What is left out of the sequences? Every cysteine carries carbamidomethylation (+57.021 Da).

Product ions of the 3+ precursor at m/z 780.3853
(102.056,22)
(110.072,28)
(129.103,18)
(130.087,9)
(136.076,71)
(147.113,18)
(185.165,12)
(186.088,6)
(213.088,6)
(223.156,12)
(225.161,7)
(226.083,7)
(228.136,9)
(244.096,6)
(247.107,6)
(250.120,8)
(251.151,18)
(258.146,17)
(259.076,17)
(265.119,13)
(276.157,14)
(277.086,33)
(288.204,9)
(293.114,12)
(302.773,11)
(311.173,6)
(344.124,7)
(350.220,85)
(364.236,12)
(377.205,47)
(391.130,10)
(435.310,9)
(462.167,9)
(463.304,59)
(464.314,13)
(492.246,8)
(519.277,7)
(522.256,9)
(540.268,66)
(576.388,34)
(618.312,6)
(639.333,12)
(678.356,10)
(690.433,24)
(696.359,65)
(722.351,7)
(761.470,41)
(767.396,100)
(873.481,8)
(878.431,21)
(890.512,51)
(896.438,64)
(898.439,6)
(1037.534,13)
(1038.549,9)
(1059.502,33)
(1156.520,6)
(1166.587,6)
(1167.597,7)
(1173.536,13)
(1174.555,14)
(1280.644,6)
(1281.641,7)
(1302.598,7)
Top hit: VIHIINAEM(ox)ENYEAGVYTEK, 99%
PTMs: oxidation on M9
Formula: C103H159N25O35S
Theoretical neutral mass: 2338.1151 Da
Mass error: +8.1 ppm
Backbone bonds with an ion: 17 of 19
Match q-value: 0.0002
Neutral mass: 2338.134 Da
Ion assignments: immonium E 102.056; immonium H 110.072; y1-H2O 129.103; y1-NH3 130.087; immonium Y 136.076; y1 147.113; a2 185.165; internal NA 186.088; internal IH-CO 223.156; internal EN-H2O 226.083; internal IN 228.136; internal EN 244.096; internal YT-H2O 247.107; internal IH 251.151; y2-H2O 258.146; internal EM(ox)-H2O 259.076; internal YT 265.119; y2 276.157; internal EM(ox) 277.086; internal YE 293.114; b3 350.220; internal IHI 364.236; y3 377.205; internal M(ox)EN 391.130; a4 435.310; internal NAEM(ox) 462.167; b4 463.304; b9 2+ 519.277; y4-H2O 522.256; y4 540.268; b5 576.388; y5 639.333; b6 690.433; y6 696.359; b12 2+ 722.351; b7 761.470; y7 767.396; b8-NH3 873.481; y8-H2O 878.431; b8 890.512; y8 896.438; y9 1059.502; y10-NH3 1156.520; b10 1166.587; b10 M+1 1167.597; y10 1173.536; b11 1280.644; b11 M+1 1281.641; y11 1302.598

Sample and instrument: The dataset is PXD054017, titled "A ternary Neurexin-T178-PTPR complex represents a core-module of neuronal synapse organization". The study covers Mus musculus and Rattus norvegicus. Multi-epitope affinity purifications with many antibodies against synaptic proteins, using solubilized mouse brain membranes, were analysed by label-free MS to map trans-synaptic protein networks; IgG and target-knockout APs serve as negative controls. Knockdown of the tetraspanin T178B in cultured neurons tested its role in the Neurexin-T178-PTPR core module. Proteolytic enzyme: trypsin. Spectra were acquired by HCD fragmentation.